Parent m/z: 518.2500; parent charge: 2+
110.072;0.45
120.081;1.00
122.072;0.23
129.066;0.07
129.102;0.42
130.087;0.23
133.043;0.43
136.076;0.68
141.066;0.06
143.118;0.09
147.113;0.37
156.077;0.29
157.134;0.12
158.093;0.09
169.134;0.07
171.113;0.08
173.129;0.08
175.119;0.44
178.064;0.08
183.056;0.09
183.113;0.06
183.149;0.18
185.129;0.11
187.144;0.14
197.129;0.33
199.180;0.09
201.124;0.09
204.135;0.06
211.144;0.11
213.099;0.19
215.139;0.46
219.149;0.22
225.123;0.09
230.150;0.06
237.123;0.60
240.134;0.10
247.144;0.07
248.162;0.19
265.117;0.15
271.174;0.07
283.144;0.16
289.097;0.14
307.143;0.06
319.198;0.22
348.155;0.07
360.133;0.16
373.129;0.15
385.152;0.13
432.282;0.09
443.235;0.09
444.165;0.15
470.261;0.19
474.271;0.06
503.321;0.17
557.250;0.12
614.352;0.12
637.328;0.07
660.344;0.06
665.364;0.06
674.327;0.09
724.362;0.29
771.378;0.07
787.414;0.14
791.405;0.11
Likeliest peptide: TYTLLAC[+57.0215]GH
Estimated probability: 90%
Alternatives: none close
Formula: C45H70N12O14S
Monoisotopic mass: 1034.4855 Da
Precursor mass error: -0.1 ppm
Share of listed intensity explained: 30%
Taxon: Spodoptera frugiperda
Stretches of unproven order: T1-Y2, T3-L4
Identified fragments:
mz,ion
110.072,imm. H
133.043,imm. C(cam)
136.076,imm. Y
156.077,y1
213.099,y2
237.123,a2
265.117,b2
289.097,internal-AC[+57.0215]G
348.155,b3-H2O
373.129,y3
444.165,y4
557.250,y5
771.378,y7

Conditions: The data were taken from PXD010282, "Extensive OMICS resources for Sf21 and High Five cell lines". The study's record names Spodoptera frugiperda and Trichoplusia ni. Sample conditions: strain: Sf21; material: cells; extract: tryptic peptides, high pH reversed-phase prefractionated; method: MaxQuant Andromeda peak list, HCD FTMS. The enzyme used for digestion was trypsin. Fragment m/z values are singly charged equivalents where a charge could be assigned, and as recorded otherwise.